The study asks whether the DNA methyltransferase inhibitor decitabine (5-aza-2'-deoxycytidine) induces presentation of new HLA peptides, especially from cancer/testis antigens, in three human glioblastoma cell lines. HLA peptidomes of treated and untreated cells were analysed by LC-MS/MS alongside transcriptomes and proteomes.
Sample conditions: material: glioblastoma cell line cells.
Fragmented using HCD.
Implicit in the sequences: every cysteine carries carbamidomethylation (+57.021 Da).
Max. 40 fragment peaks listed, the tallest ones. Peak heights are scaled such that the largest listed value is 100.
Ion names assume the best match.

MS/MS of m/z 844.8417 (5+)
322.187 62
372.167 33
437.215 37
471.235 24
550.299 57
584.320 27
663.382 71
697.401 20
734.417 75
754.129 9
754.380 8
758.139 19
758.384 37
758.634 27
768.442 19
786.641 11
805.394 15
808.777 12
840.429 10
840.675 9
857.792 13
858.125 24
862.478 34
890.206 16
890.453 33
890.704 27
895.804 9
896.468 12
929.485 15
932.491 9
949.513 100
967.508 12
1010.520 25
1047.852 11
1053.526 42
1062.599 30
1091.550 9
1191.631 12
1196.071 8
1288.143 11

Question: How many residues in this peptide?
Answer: A total of 37 residues.

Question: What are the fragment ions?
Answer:
- y2 +FR, 322.187
- y3 +D, 437.215
- y4 +L, 550.299
- y5 +I, 663.382
- y6 +A, 734.417
- y7 +Q, 862.478
- y8 +S, 949.513
- y9 +I, 1062.599
- y10 +E, 1191.631
- y22++, 1288.143
- b3 +SHF, 372.167
- b4 +V, 471.235
- b5 +L, 584.320
- b6 +I, 697.401
- b7 +A, 768.442
- b22+++, 808.777
- b23+++ +M[Oxidation], 857.792
- b24+++ +N, 895.804
- b25+++ +T, 929.485
- b26+++ +N, 967.508
- b27+++ +E, 1010.520
- b28+++ +E, 1053.526
- y8-NH3, 932.491
- b23+++ M+1, 858.125

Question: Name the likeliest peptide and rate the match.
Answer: SHFVLIAGEPLREPVIQHGPFVM[Oxidation]NTNEEISQAILDFR, 99%

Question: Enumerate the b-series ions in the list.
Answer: b3, b4, b5, b6, b7, b22, b23, b24, b25, b26, b27 and b28.